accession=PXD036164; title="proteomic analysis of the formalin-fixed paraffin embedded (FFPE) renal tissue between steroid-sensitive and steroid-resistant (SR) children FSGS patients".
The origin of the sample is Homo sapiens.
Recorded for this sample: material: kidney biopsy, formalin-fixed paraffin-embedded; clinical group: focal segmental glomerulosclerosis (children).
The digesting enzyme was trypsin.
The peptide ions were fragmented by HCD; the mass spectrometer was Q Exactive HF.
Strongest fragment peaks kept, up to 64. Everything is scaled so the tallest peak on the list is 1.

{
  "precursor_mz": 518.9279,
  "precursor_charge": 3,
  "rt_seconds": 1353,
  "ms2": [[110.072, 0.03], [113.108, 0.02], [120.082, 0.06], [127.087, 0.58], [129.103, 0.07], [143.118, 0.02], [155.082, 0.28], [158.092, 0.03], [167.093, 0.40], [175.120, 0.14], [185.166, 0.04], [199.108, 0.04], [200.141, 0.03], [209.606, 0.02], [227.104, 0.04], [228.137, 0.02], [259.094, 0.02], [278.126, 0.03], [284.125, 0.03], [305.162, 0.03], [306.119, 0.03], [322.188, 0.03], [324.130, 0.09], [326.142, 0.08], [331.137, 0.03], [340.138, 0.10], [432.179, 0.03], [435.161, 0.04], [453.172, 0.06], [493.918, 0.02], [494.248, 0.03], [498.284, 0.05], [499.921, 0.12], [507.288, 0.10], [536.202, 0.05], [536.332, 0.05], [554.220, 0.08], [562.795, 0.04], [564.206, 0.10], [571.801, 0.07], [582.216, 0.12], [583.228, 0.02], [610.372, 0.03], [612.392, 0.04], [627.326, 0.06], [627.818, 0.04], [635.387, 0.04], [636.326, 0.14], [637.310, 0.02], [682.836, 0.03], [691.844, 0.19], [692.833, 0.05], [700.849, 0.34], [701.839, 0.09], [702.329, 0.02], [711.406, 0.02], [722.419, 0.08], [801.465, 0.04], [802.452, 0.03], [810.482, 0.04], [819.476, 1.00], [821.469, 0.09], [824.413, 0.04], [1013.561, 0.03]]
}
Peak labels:
175.120	y1 +R
322.188	y2 +F
635.387	y5 +VTL
722.419	y6 +S
819.476	y7 +P
1013.561	y8 +H[+57.0215]
507.288	y8++
571.801	y9++ +E
636.326	y10++ +E
700.849	y11++ +E
499.921	y12+++ +P
155.082	b2 +GP
284.125	b3 +E
158.092	y1-NH3
305.162	y2-NH3
801.465	y7-H2O
802.452	y7-NH3
498.284	y8-H2O++
562.795	y9-H2O++
627.326	y10-H2O++
627.818	y10-NH3++
691.844	y11-H2O++
127.087	a2
199.108	PE-CO internal
227.104	PE internal
259.094	EE internal
306.119	EH[+57.0215]-H2O internal
324.130	EH[+57.0215] internal
435.161	EEH[+57.0215]-H2O internal
453.172	EEH[+57.0215] internal
582.216	EEEH[+57.0215] internal
110.072	imm(H)
120.082	imm(F)
First choice: GPEEEH[+57.0215]PSVTLFR
Confidence: leaning
Other candidates: none